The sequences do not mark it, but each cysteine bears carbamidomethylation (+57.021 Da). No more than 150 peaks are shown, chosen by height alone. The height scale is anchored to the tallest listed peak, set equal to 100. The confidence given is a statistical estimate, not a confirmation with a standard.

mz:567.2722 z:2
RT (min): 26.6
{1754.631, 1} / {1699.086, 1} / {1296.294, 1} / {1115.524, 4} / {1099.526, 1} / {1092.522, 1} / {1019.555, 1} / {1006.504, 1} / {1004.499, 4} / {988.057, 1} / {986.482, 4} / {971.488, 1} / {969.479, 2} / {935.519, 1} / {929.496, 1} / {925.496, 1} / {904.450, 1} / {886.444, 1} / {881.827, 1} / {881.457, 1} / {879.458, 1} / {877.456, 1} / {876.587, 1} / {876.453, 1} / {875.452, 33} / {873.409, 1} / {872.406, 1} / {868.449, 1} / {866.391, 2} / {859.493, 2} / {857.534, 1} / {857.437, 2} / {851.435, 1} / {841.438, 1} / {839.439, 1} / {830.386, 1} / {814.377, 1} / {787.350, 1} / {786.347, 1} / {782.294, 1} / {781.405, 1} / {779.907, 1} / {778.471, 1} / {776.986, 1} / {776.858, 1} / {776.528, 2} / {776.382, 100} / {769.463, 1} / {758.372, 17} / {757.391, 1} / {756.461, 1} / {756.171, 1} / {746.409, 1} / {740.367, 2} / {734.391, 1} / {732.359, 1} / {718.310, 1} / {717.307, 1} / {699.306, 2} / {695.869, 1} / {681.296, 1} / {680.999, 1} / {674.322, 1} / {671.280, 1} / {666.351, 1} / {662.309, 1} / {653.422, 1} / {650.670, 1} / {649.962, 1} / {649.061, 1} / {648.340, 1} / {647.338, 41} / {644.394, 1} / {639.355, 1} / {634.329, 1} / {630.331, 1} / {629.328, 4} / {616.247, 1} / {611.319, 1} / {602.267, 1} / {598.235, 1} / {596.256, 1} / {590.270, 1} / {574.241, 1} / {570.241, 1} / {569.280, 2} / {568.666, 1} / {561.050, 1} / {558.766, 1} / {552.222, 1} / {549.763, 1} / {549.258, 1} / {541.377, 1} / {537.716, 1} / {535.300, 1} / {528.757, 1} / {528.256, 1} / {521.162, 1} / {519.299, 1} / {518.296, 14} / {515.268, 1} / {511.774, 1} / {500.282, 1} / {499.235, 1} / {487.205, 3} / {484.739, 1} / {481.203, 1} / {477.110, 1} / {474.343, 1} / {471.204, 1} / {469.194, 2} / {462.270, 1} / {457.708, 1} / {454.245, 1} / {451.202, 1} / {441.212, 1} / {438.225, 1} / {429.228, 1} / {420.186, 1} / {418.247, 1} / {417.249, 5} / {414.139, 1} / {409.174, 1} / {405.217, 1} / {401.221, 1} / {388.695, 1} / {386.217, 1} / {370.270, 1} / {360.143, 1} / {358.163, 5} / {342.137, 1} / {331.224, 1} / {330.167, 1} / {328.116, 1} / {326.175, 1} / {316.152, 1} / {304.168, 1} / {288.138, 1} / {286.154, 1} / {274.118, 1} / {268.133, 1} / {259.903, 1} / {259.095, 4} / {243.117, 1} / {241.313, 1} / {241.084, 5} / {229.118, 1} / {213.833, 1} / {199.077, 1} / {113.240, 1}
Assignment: (+42.01)-SEVEETLER (prob. 0.99)
Modified residues: acetylation on the N-terminus
Chemical formula: C46H76N12O21
Precursor error: +4.5 ppm
Intensity explained: 81%
Bonds covered: 7 of 8
Organism: Phytophthora nicotianae
Stretches of unproven order: E8-R9
Labelled peaks: 304.168 = y2; 417.249 = y3; 518.296 = y4; 647.338 = y5; 776.382 = y6; 388.695 = y6^2; 875.452 = y7; 438.225 = y7^2; 1004.499 = y8; 259.095 = b2; 358.163 = b3; 487.205 = b4; 616.247 = b5; 717.307 = b6; 830.386 = b7; 286.154 = y2-H2O; 500.282 = y4-H2O; 629.328 = y5-H2O; 758.372 = y6-H2O; 857.437 = y7-H2O; 429.228 = y7-H2O^2; 986.482 = y8-H2O; 241.084 = b2-H2O; 469.194 = b4-H2O; 598.235 = b5-H2O; 330.167 = a3; 558.766 = parent-NH3^2; 229.118 = EV internal; 360.143 = EET internal; 519.299 = y4 iso1; 630.331 = y5-H2O iso1; 648.340 = y5 iso1; 718.310 = b6 iso1; 876.453 = y7 iso1; 877.456 = y7 iso2

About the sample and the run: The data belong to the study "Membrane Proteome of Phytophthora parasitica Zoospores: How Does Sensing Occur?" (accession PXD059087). The biological material was derived from Phytophthora nicotianae. Recorded for this sample: material: zoospore flagella membrane fraction; time: zoospore stage; medium: V8 liquid medium, then 2% water agar for 7 days, zoospores released in water; extract: membrane-enriched (Mem-PER), SDS-PAGE gel band in-gel tryptic digest. Peptides were generated by digestion with trypsin. The measurements were made on timsTOF Pro.